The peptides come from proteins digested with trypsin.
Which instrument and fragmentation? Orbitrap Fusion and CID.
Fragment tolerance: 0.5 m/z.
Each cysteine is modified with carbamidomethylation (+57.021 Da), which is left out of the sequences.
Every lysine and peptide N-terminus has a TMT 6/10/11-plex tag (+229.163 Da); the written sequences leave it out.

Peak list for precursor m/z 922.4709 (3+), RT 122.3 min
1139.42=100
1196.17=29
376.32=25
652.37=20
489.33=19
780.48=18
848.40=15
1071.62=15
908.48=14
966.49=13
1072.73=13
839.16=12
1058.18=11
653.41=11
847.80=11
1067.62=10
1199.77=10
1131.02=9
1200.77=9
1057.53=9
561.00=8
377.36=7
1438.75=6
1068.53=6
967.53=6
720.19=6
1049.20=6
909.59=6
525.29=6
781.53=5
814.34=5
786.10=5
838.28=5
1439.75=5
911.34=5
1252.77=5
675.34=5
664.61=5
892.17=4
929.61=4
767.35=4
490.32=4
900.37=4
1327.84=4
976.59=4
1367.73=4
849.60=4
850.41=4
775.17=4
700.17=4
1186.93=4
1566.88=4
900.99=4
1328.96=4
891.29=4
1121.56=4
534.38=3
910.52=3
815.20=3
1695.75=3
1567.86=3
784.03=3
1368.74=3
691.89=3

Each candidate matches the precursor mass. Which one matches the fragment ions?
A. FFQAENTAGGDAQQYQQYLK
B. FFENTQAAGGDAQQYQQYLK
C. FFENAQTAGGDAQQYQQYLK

Answer: C, FFENAQTAGGDAQQYQQYLK. Ion matches (b and y): 23 for A, 23 for B and 25 for C.

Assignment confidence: very strong
Identified fragments: b18++ 1139.42, y1 376.32, y3 652.37, y2 489.33, y4 780.48, b14++ 848.40, y6 1071.62, y5 908.48, b6 966.49, b14-H2O++ 839.16, b7 1067.62, y7 1199.77, y7 iso1 1200.77, b17++ or y17++ 1057.53, b12 1438.75, b7 iso1 1068.53, b6 iso1 967.53, y5 iso1 909.59, y4 iso1 781.53, y12++ 814.34, y11++ 786.10, b12 iso1 1439.75, b10 1252.77, b11-H2O++ 675.34, b15++ 929.61, b4 767.35, y2 iso1 490.32, y8 1327.84, b11 1367.73, b13 1566.88, y8 iso1 1328.96, b13 iso1 1567.86, b13++ 784.03, b11 iso1 1368.74